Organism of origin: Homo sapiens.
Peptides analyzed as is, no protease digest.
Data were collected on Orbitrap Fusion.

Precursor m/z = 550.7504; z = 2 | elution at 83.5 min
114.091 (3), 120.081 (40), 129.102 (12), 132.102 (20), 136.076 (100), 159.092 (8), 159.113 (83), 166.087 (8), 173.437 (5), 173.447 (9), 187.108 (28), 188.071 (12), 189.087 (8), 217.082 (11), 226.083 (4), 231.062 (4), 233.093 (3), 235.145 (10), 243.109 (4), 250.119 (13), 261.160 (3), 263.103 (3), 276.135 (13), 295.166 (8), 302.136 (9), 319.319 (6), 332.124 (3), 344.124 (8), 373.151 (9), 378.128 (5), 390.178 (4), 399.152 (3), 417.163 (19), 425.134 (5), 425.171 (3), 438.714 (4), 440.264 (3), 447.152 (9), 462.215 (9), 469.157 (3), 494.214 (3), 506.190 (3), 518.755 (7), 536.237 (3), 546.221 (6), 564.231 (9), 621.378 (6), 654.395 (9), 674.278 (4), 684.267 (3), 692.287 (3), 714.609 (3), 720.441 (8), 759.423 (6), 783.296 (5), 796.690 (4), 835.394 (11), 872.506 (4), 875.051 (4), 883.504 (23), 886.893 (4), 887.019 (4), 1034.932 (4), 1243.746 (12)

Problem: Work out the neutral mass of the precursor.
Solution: 1099.486 Da = 2 × (m/z − 1.00728).

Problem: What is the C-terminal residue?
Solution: Leucine or isoleucine, written L/I.

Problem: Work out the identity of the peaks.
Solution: y1 +L (132.102) | y2 +Y (295.166) | b2 +SV (187.108) | b3 +D (302.136) | b4 +D (417.163) | b5 +F (564.231) | b6 +Q (692.287) | y1-H2O (114.091) | b4-H2O (399.152) | b5-H2O (546.221) | b6-H2O (674.278) | a2 (159.113) | a5 (536.237) | int(DD) (231.062) | int(QN) (243.109) | int(DF) (263.103) | int(FQ) (276.135) | int(DDF) (378.128) | int(FQN) (390.178) | int(DDFQ) (506.190) | Imm-F (120.081) | Imm-Y (136.076)

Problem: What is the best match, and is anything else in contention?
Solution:
#1 SVDDFQNYL, probability 99%